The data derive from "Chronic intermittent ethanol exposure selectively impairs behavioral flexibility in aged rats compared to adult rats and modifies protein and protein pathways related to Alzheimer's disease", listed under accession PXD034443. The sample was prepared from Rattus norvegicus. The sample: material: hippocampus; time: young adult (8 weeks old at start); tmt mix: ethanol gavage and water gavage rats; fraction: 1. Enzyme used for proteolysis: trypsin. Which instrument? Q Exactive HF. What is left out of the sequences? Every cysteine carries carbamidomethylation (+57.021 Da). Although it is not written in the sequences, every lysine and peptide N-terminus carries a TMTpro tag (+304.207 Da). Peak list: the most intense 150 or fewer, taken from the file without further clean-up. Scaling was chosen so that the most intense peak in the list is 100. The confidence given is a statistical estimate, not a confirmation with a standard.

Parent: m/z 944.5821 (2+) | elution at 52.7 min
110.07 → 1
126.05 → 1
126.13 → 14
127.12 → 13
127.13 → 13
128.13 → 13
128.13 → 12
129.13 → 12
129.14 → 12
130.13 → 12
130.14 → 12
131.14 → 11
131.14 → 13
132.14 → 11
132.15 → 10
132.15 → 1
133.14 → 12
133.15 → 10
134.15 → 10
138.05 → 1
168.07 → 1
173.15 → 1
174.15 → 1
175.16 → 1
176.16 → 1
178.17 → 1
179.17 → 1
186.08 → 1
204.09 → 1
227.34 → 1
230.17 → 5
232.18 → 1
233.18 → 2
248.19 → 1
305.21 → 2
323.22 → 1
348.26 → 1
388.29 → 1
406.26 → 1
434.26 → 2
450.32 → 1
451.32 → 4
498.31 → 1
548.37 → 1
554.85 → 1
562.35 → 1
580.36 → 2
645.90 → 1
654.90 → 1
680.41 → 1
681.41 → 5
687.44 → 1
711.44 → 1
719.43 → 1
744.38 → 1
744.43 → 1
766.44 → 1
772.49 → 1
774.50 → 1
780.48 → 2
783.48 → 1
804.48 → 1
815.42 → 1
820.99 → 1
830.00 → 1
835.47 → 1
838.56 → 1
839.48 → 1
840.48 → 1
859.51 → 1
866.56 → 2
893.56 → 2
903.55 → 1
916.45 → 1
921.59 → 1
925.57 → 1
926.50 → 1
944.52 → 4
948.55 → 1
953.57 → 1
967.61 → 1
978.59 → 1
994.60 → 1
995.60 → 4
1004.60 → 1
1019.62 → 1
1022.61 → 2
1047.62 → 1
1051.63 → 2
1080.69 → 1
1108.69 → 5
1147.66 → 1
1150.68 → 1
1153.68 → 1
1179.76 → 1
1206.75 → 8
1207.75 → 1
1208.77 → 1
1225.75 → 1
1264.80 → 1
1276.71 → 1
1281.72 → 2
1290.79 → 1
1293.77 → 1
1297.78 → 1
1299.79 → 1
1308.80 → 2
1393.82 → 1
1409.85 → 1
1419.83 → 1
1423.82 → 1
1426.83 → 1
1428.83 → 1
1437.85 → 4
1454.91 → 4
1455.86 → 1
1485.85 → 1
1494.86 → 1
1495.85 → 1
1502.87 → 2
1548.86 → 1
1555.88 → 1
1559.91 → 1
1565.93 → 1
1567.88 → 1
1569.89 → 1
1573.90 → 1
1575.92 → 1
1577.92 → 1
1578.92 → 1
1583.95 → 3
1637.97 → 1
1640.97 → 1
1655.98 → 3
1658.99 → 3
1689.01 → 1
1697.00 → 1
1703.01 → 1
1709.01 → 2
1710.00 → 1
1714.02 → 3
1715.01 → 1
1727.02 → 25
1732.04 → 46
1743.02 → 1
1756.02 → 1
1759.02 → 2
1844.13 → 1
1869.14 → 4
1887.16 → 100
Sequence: EKELVTEK (confidence 99%)
Modifications: only the fixed ones; Chemical formula: C66[13C]21H149N13[15N]6O25; Calculated monoisotopic mass: 1887.1499 Da; Intensity explained: 49%; Species: Rattus norvegicus; Precursor neutral mass: 1887.150 Da; Order not fixed by the main ion series: none
Fragment ions:
126.13 tag reporter
127.12 tag reporter
127.13 tag reporter
128.13 tag reporter
128.13 tag reporter
129.13 tag reporter
129.14 tag reporter
130.13 tag reporter
130.14 tag reporter
131.14 tag reporter
131.14 tag reporter
132.14 tag reporter
132.15 tag reporter
132.15 tag reporter
133.14 tag reporter
133.15 tag reporter
134.15 tag reporter
305.21 cleaved tag
406.26 a1
434.26 b1
451.32 y1
554.85 b4 2+
562.35 y2-H2O
580.36 y2
645.90 b6-H2O 2+
654.90 b6 2+
681.41 y3
719.43 b7 2+
780.48 y4
838.56 a2
866.56 b2
893.56 y5
967.61 a3
995.60 b3
1004.60 y6-H2O
1022.61 y6
1080.69 a4
1108.69 b4
1290.79 b6-H2O
1308.80 b6
1409.85 a7
1419.83 b7-H2O
1437.85 b7
1454.91 y7